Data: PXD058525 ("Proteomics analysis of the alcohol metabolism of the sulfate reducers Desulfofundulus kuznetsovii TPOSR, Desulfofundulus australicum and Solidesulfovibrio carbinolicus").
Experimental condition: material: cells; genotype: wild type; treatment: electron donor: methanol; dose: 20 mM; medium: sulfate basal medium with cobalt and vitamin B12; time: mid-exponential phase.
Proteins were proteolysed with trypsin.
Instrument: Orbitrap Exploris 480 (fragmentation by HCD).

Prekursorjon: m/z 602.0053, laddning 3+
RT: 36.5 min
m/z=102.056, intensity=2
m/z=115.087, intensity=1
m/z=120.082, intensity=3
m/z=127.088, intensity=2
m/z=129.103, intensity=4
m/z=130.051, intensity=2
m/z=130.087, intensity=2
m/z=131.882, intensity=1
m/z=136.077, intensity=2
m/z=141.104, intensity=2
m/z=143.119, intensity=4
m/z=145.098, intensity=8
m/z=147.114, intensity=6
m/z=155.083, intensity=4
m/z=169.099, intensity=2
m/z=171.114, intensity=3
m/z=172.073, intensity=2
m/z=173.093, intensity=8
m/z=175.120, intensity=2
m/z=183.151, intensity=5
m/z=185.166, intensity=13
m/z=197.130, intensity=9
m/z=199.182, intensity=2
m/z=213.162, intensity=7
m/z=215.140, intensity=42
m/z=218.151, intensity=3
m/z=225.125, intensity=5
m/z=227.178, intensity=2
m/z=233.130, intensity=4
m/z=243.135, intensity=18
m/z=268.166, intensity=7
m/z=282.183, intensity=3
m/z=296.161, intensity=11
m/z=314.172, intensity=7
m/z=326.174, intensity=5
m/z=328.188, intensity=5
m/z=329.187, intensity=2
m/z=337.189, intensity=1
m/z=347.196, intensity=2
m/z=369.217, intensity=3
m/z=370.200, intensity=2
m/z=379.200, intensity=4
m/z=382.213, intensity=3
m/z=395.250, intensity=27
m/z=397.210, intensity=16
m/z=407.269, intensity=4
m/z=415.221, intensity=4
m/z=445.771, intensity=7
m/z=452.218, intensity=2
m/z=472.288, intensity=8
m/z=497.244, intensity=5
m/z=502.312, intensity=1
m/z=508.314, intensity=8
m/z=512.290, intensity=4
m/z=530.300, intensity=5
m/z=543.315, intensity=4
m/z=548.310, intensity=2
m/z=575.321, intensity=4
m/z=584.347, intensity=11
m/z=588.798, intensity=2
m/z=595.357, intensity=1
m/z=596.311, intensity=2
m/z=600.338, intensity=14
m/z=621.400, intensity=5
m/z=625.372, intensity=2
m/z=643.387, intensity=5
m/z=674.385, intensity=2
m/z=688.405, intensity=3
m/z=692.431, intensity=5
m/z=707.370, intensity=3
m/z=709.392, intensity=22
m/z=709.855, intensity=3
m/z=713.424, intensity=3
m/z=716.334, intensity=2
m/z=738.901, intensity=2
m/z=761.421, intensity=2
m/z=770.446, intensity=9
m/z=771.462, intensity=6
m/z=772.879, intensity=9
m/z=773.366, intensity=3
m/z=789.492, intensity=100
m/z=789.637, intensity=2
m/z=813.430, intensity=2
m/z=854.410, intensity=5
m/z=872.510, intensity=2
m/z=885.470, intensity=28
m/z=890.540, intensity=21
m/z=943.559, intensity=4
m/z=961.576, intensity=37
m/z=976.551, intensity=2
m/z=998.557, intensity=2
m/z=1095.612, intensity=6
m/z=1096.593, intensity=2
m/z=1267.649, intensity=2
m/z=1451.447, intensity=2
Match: VIDPLGNPIDGLGPVEAK 99%
Mods: none | Molecular formula: C81H134N20O26 | Theoretical neutral mass: 1802.9778 Da | Mass error: +9.0 ppm | Intensity explained: 26% | Measured neutral mass: 1802.994 Da | Order not fixed by the main ion series: V1-I2, P4-G6, P14-V15
Fragment annotation: 147.114: y1; 218.151: y2; 347.196: y3; 543.315: y5; 600.338: y6; 713.424: y7; 770.446: y8; 885.470: y9; 998.557: y10; 1095.612: y11; 548.310: y11(2+); 738.901: y15(2+); 213.162: b2; 328.188: b3; 595.357: b6; 709.392: b7; 129.103: y1-H2O; 130.087: y1-NH3; 329.187: y3-H2O; 185.166: a2; 268.166: int PLG; 326.174: int IDP; 382.213: int PLGN; 397.210: int PVEA; 102.056: immonium E
Probably mixed in: ELATPALTFLK, charge 2, m/z 602.36; its peaks: 243.135: b2; 314.172: b3; 407.269: y3; 415.221: b4; 508.314: y4; 621.400: y5; 789.492: y7; 890.540: y8; 961.576: y9